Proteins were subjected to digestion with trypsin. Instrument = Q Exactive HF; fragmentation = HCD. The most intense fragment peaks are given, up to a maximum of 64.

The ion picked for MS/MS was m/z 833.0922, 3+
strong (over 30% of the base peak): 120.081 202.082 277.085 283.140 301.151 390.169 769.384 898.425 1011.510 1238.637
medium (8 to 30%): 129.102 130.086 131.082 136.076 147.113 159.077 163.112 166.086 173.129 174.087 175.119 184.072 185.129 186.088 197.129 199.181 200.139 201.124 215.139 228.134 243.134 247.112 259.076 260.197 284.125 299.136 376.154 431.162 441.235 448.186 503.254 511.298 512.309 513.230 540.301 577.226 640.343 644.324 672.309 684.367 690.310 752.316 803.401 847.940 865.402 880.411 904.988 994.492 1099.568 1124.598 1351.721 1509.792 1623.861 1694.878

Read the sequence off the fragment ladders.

The precursor's neutral mass is 2496.255 Da, given m/z 833.0922 and charge 3+.

y ions: C-terminus first, starting mass water plus a proton (19.018):
y1 147.113: +128.095 = K
y2 260.197: +113.084 = L/I
y4 511.298: +251.101 = a gap (could be H + N, in either order)
y5 640.343: +129.045 = E
y6 769.384: +129.041 = E
y7 898.425: +129.041 = E
y8 1011.510: +113.085 = L/I
y9 1124.598: +113.088 = L/I
y10 1238.637: +114.039 = N
y11 1351.721: +113.084 = L/I
y13 1509.792: +158.071 = a gap (could be A + S, or G + T, in either order)
y15 1694.878: +185.086 = a gap (could be A + N, or G + Q, in either order)
What remains between the final y ion and the whole peptide (MH+)? 802.38 = an unresolved gap

The b ions, taken from the N-terminus, build up from a proton (1.007):
b2 202.082: +201.075 = a gap (could be N + S, in either order)
b3 301.151: +99.069 = V
b4 448.186: +147.035 = M(+15.99)
b5 577.226: +129.040 = E
b6 690.310: +113.084 = L/I
b7 803.401: +113.091 = L/I

Together the steps give <201.075>VM[+15.9949]ELL<185.086><158.071>LNLLEEE<251.101>LK, with each open stretch written as its mass. I and L are not distinguished.

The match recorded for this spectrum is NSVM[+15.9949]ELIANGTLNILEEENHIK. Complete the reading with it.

NS weighs 201.075, for the gap of 201.075.
AN weighs 185.080, for the gap of 185.086.
GT weighs 158.069, for the gap of 158.071.
NH weighs 251.102, for the gap of 251.101.
The whole peptide comes to 2496.253 Da, against 2496.255 measured.

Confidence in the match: 0.99
Identified fragments: y1 = 147.113; y2 = 260.197; y4 = 511.298; y5 = 640.343; y6 = 769.384; y7 = 898.425; y8 = 1011.510; y9 = 1124.598; y10 = 1238.637; y11 = 1351.721; y13 = 1509.792; y15 = 1694.878; y15^2 = 847.940; b2 = 202.082; b3 = 301.151; b4 = 448.186; b5 = 577.226; b6 = 690.310; b7 = 803.401; y1-18 = 129.102; y1-17 = 130.086; y7-18 = 880.411; y8-17 = 994.492; b2-18 = 184.072; b3-18 = 283.140; b3-17 = 284.125; b4-17 = 431.162; b5-64 = 513.230; b6-18 = 672.309; a2 = 174.087; int GT-28 = 131.082; int GT = 159.077; int IA = 185.129; int AN = 186.088; int TL-18 = 197.129; int LN-28 = 200.139; int TL = 215.139; int LN = 228.134; int EL = 243.134; int VM[+15.9949] = 247.112; int M[+15.9949]E-18 = 259.076; int M[+15.9949]E = 277.085; int VM[+15.9949]E = 376.154; int M[+15.9949]EL = 390.169; int M[+15.9949]ELI = 503.254